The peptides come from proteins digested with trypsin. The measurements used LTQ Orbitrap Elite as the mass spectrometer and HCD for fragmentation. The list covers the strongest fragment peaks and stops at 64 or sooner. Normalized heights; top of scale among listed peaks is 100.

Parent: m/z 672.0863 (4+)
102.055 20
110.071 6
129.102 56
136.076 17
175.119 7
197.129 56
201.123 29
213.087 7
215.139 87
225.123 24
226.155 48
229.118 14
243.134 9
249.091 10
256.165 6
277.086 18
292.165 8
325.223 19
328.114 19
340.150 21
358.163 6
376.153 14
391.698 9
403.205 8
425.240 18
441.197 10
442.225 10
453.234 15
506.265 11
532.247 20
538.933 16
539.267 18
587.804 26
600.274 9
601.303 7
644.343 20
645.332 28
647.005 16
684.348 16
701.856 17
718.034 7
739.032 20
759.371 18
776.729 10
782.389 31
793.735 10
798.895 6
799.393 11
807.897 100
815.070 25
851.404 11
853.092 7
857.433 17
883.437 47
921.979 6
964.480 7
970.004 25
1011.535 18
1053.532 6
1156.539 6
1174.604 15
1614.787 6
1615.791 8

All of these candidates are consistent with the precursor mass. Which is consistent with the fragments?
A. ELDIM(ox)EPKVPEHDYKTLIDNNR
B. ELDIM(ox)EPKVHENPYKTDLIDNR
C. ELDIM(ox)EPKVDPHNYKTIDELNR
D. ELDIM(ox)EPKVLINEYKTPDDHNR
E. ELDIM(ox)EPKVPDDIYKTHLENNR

E, that is, ELDIM(ox)EPKVPDDIYKTHLENNR. Tally of matched b and y ions: 14 for A, 12 for B, 13 for C, 12 for D and 26 for E.

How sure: 0.99
Assignments: 175.12 (y_1) | 403.21 (y_3) | 532.25 (y_4) | 645.33 (y_5) | 782.39 (y_6) | 391.70 (y_6(2+)) | 883.44 (y_7) | 442.23 (y_7(2+)) | 1011.54 (y_8) | 506.27 (y_8(2+)) | 1174.60 (y_9) | 587.80 (y_9(2+)) | 644.34 (y_10(2+)) | 701.86 (y_11(2+)) | 759.37 (y_12(2+)) | 1614.79 (y_13) | 807.90 (y_13(2+)) | 538.93 (y_13(3+)) | 857.43 (y_14(2+)) | 970.00 (y_16(2+)) | 647.01 (y_16(3+)) | 739.03 (y_18(3+)) | 776.73 (y_19(3+)) | 815.07 (y_20(3+)) | 243.13 (b_2) | 358.16 (b_3) | 798.90 (y_13-H2O(2+)) | 225.12 (b_2-H2O) | 340.15 (b_3-H2O) | 453.23 (b_4-H2O) | 600.27 (b_5-H2O) | 1053.53 (b_9-H2O) | 102.06 (a_1) | 215.14 (a_2) | 197.13 (int. VP) | 201.12 (int. LD-CO) | 213.09 (int. PD) | 226.16 (int. PK) | 229.12 (int. LD) | 249.09 (int. M(ox)E-CO) | 277.09 (int. M(ox)E) | 292.17 (int. YK) | 325.22 (int. PKV) | 328.11 (int. PDD) | 376.15 (int. DIM(ox)) | 441.20 (int. PDDI) | 110.07 (imm(H)) | 136.08 (imm(Y)) | 539.27 (y_13(3+) isotope) | 799.39 (y_13-H2O(2+) isotope) | 1615.79 (y_13 isotope)